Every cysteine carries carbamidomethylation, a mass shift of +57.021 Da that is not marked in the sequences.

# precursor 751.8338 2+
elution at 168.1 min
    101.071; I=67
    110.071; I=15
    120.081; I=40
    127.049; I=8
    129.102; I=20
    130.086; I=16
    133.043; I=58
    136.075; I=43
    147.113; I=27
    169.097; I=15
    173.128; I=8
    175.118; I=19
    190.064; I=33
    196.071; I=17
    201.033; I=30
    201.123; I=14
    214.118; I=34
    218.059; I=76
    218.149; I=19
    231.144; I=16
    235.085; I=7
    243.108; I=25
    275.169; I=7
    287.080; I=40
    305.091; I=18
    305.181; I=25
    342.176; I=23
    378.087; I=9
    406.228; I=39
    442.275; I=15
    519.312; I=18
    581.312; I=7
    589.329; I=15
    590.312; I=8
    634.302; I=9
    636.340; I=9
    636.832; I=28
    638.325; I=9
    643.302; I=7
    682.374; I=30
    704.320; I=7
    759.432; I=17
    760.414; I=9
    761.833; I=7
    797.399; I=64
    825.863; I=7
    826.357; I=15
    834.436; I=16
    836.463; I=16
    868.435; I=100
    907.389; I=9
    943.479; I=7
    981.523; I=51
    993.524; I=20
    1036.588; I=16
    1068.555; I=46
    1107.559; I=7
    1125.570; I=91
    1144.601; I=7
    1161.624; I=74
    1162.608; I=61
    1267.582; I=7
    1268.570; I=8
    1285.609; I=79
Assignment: GCCGSLADYLTSAK (0.99)
Monoisotopic mass: 1501.6541 Da | Error: -0.7 ppm | Matched intensity: 57% | Backbone bonds with an ion: 12 of 13 | From protein: Ferroportin (SLC40A1, Q9NP59) | Stretches of unproven order: G1-C2
Explained peaks:
    101.071; I=67 unknown
    110.071; I=15 unknown
    120.081; I=40 unknown
    127.049; I=8 unknown
    129.102; I=20 y1-H2O
    130.086; I=16 y1-NH3
    133.043; I=58 immonium C(cam)
    136.075; I=43 immonium Y
    147.113; I=27 y1
    169.097; I=15 unknown
    173.128; I=8 unknown
    175.118; I=19 unknown
    190.064; I=33 a2
    196.071; I=17 unknown
    201.033; I=30 unknown
    201.123; I=14 y2-NH3
    214.118; I=34 unknown
    218.059; I=76 b2
    218.149; I=19 y2
    231.144; I=16 unknown
    235.085; I=7 unknown
    243.108; I=25 unknown
    275.169; I=7 unknown
    287.080; I=40 internal CGS-H2O
    305.091; I=18 internal CGS
    305.181; I=25 y3
    342.176; I=23 unknown
    378.087; I=9 b3
    406.228; I=39 y4
    442.275; I=15 unknown
    519.312; I=18 y5
    581.312; I=7 unknown
    589.329; I=15 unknown
    590.312; I=8 unknown
    634.302; I=9 y12-H2O^2
    636.340; I=9 unknown
    636.832; I=28 unknown
    638.325; I=9 unknown
    643.302; I=7 y12^2
    682.374; I=30 y6
    704.320; I=7 unknown
    759.432; I=17 unknown
    760.414; I=9 unknown
    761.833; I=7 unknown
    797.399; I=64 y7
    825.863; I=7 unknown
    826.357; I=15 unknown
    834.436; I=16 unknown
    836.463; I=16 unknown
    868.435; I=100 y8
    907.389; I=9 unknown
    943.479; I=7 unknown
    981.523; I=51 y9
    993.524; I=20 unknown
    1036.588; I=16 unknown
    1068.555; I=46 y10
    1107.559; I=7 y11-H2O
    1125.570; I=91 y11
    1144.601; I=7 unknown
    1161.624; I=74 unknown
    1162.608; I=61 unknown
    1267.582; I=7 y12-H2O
    1268.570; I=8 y12-NH3
    1285.609; I=79 y12

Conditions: Taxon: Homo sapiens. The protease here was trypsin. MS2 fragmentation method: HCD.